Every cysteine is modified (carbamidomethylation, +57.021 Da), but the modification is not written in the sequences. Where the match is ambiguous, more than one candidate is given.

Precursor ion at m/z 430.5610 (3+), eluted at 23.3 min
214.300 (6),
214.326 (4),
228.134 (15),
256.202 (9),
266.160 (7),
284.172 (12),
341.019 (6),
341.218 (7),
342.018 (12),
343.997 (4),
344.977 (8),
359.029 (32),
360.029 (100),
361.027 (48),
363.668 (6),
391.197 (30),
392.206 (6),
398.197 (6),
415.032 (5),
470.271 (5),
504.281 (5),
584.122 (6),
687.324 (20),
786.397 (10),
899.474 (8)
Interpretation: YGK[+42.0106]IVGCSVHK (leaning, 75%) or [+42.0106]-YGKIVGCSVHK (doubtful, 20%)
These differ only in where the modification sits.
Measured neutral mass: 1288.661 Da
Matched peaks (top candidate): 266.160 = y2-H2O+; 284.172 = y2+; 341.218 = int(GK[+42.0106]I); 391.197 = b3+; 470.271 = y4+; 504.281 = b4+; 687.324 = y6+; 786.397 = y7+; 899.474 = y8+

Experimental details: Derived from Homo sapiens. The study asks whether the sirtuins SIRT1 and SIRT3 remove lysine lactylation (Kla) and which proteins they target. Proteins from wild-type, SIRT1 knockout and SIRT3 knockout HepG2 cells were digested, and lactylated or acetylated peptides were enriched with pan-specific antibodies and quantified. Experimental condition: strain: HepG2; material: cells; health: hepatoblastoma; genotype: wild type; extract: lysine acetylation peptide enrichment (pan anti-Kac). Digestion was done with trypsin. Which instrument and fragmentation? Q Exactive HF and HCD.